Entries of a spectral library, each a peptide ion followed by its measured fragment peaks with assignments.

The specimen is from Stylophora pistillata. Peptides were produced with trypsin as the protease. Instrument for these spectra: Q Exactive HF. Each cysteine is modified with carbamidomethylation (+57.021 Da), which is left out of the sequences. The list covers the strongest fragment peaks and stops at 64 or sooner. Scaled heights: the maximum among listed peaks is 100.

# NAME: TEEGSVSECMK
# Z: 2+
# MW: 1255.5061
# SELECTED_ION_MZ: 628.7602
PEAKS
1. 103.340   15
2. 103.343   25
3. 113.056   11
4. 116.661   15
5. 116.665   24
6. 120.856   12
7. 129.103   13 = y1-H2O
8. 132.736   15
9. 148.467   17
10. 152.375   21
11. 176.721   17
12. 203.103   89 = a2
13. 207.403   17
14. 213.811   100
15. 231.097   66 = b2
16. 298.664   18
17. 301.859   31
18. 316.625   11
19. 328.421   13
20. 339.211   11
21. 347.420   13
22. 626.206   13
23. 654.258   50 = y5
24. 661.673   14
25. 753.331   23 = y6
26. 798.425   18
27. 840.357   19 = y7
28. 897.377   45 = y8
29. 914.002   14
30. 998.310   14
31. 1008.407   15 = y9-H2O
32. 1026.421   72 = y9
//
Est. probability: 99%

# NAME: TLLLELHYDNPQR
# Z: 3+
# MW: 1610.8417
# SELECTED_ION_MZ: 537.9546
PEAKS
1. 101.072   3 = imm Q
2. 102.055   4 = imm E
3. 110.071   11 = imm H
4. 120.081   5
5. 129.102   4
6. 130.086   3
7. 136.076   5 = imm Y
8. 143.118   3
9. 144.081   71
10. 147.113   8
11. 167.055   3
12. 170.060   3
13. 171.091   17
14. 175.119   10 = y1
15. 182.060   11
16. 187.144   100 = a2
17. 199.180   11 = internal-LL-CO
18. 213.987   17
19. 215.139   32 = b2
20. 227.174   14 = internal-LL
21. 243.133   3 = internal-LE
22. 251.150   5 = internal-LH
23. 260.196   3
24. 270.160   3
25. 281.128   4
26. 299.061   10
27. 301.059   14
28. 356.218   9 = internal-LLE
29. 400.229   9 = y3
30. 423.260   3
31. 465.215   26 = y7²⁺
32. 514.272   21 = y4
33. 521.756   12 = y8²⁺
34. 577.272   12 = y9-H2O²⁺
35. 578.366   3
36. 586.275   9 = y9²⁺
37. 606.358   3
38. 629.299   9 = y5
39. 642.819   13 = y10²⁺
40. 643.320   14 = y10²⁺+i
41. 699.360   19 = y11²⁺
42. 775.404   3
43. 776.409   5
44. 792.360   33 = y6
45. 874.472   3
46. 875.478   3
47. 913.456   4
48. 929.420   19 = y7
49. 1171.541   3 = y9
//
Est. probability: 99%

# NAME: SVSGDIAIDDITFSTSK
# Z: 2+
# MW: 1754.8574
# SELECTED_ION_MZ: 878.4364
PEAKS
1. 101.071   6
2. 120.081   19 = imm F
3. 129.102   14 = y1-H2O
4. 136.075   8
5. 147.113   11 = y1
6. 159.112   76 = a2
7. 171.112   6
8. 173.128   7
9. 175.119   23
10. 185.128   9 = internal-IA
11. 187.107   60 = b2
12. 199.107   9
13. 201.123   11 = internal-DI-CO
14. 212.941   6
15. 225.098   10
16. 227.102   6
17. 229.118   10 = internal-DI
18. 234.144   8 = y2
19. 260.087   58 = internal-SGD
20. 274.139   12 = b3
21. 286.138   10 = internal-GDI
22. 300.155   6 = internal-DIA
23. 335.191   11 = y3
24. 341.145   12
25. 344.144   6 = internal-IDD
26. 345.175   19
27. 357.176   6 = internal-GDIA
28. 359.154   7 = internal-VSGD
29. 367.196   6
30. 373.171   14 = internal-SGDI
31. 382.171   5
32. 411.149   6
33. 415.181   6 = internal-AIDD
34. 416.212   6
35. 422.223   31 = y4
36. 426.196   8
37. 428.176   37 = b5-H2O
38. 442.192   6
39. 444.208   27
40. 446.187   35 = b5
41. 514.249   6
42. 531.276   9 = a6
43. 541.260   15 = b6-H2O
44. 557.292   6
45. 559.270   11 = b6
46. 569.292   23 = y5
47. 612.298   14 = b7-H2O
48. 630.308   11 = b7
49. 670.338   31 = y6
50. 680.330   8
51. 783.421   15 = y7
52. 853.405   14
53. 876.455   24
54. 898.449   21 = y8
55. 1013.476   64 = y9
56. 1126.560   76 = y10
57. 1179.577   5 = y11-H2O
58. 1197.597   100 = y11
59. 1208.582   8
60. 1310.681   20 = y12
61. 1425.701   8 = y13
62. 1482.728   8 = y14
63. 1483.722   8 = y14+i
64. 1569.768   19 = y15
//
Est. probability: 99%

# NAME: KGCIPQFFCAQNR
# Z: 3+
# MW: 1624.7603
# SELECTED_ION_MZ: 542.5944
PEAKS
1. 103.349   6
2. 115.087   7
3. 116.673   9
4. 120.081   100 = imm F
5. 123.081   8
6. 129.103   15
7. 132.749   6
8. 133.043   5 = imm C(cam)
9. 136.076   5
10. 141.102   5
11. 147.113   6
12. 152.387   5
13. 158.093   5 = y1-NH3
14. 159.077   10
15. 175.119   17 = y1
16. 176.107   5
17. 176.736   6
18. 186.124   7 = b2
19. 199.071   5
20. 213.201   10
21. 213.214   21
22. 216.097   5
23. 217.082   5
24. 221.129   10
25. 226.119   19 = internal-PQ
26. 267.150   6
27. 322.188   5
28. 324.647   5 = y5²⁺
29. 326.171   8
30. 328.163   6
31. 330.140   9
32. 384.187   7
33. 398.182   7 = y6²⁺
34. 401.215   7
35. 412.182   7
36. 417.220   9 = y3
37. 429.209   10
38. 431.244   10 = a4
39. 459.205   5
40. 459.239   36 = b4
41. 488.258   37 = y4
42. 497.714   5
43. 501.709   7
44. 510.224   5
45. 556.291   7 = b5
46. 573.317   11
47. 631.261   6 = y5-NH3
48. 648.288   75 = y5
49. 655.356   54
50. 665.346   4
51. 684.350   37 = b6
52. 688.381   5
53. 688.880   15
54. 739.403   5
55. 754.425   10
56. 795.357   38 = y6
57. 803.429   8 = a7
58. 814.387   5 = b7-NH3
59. 831.418   25 = b7
60. 925.487   9
61. 942.428   25 = y7
62. 978.489   5 = b8
63. 982.513   7
64. 1030.553   5
//
Est. probability: 99%

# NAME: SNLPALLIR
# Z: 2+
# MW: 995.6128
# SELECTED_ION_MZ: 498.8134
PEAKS
1. 112.087   1 = imm R-NH3
2. 115.050   3
3. 115.086   2
4. 120.080   13
5. 123.080   3
6. 129.102   3
7. 136.075   2
8. 141.102   2 = internal-PA-CO
9. 143.117   2
10. 157.060   6
11. 158.092   1 = y1-NH3
12. 167.044   3
13. 169.096   5 = internal-PA
14. 174.087   4 = a2
15. 175.118   11 = y1
16. 183.149   2 = internal-LP-CO
17. 184.071   2 = b2-H2O
18. 185.055   8 = b2-NH3
19. 191.117   1
20. 199.180   1 = internal-LL-CO
21. 201.122   1
22. 202.081   81 = b2
23. 211.143   2 = internal-LP
24. 227.175   1 = internal-LL
25. 270.143   4
26. 282.180   4 = internal-LPA
27. 287.170   1 = a3
28. 288.201   3 = y2
29. 303.212   2
30. 315.165   5 = b3
31. 327.124   1
32. 341.733   13 = y6²⁺
33. 367.197   2
34. 367.270   2
35. 395.264   5 = internal-LPAL
36. 401.285   5 = y3
37. 411.236   1
38. 508.348   2 = internal-PALLI
39. 514.369   8 = y4
40. 516.313   2
41. 585.406   15 = y5
42. 614.358   1
43. 665.434   2 = y6-NH3
44. 682.458   100 = y6
45. 795.542   9 = y7
//
Est. probability: 99%